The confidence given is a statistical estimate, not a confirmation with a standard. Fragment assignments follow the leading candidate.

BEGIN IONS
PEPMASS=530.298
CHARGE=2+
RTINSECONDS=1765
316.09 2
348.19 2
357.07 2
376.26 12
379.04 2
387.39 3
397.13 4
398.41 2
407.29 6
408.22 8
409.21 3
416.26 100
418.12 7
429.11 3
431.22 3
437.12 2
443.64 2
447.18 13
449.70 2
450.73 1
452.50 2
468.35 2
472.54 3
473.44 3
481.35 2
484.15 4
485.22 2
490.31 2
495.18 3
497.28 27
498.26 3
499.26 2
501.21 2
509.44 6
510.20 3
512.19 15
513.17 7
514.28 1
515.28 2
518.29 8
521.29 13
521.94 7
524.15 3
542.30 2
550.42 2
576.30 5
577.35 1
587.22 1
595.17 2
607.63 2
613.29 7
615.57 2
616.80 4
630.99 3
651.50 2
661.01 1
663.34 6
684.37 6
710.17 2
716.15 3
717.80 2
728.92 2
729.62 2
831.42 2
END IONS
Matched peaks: 376.26 y1 | 397.13 b4 | 416.26 y6^2 | 447.18 y2 | 484.15 b5 | 485.22 b5 13C | 521.29 precursor-H2O^2 | 576.30 y3 | 577.35 y3 13C | 595.17 b6-H2O | 613.29 b6 | 663.34 y4 | 684.37 b7 | 831.42 y6
Suggested sequence: IDPASEAK[+229.1629], 0.99
Elemental formula: C43[13C]4H79N10[15N]O16
Monoisotopic mass: 1058.5811 Da
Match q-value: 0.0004
From protein: Forkhead box protein K1 (FOXK1, P85037)
Protein positions: 381-388
Order not shown by the fragments: I1-D2, P3-A4

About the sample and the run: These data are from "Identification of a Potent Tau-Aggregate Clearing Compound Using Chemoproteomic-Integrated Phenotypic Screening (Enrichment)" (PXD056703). Sampled organism(s): Homo sapiens. Recorded for this sample: strain: SH-SY5Y; material: cell lysate; extract: streptavidin enrichment of probe-labelled proteins. For digestion, trypsin was used. Acquisition: CID on Orbitrap Fusion Lumos. Fragment m/z values are accurate only to about 0.5.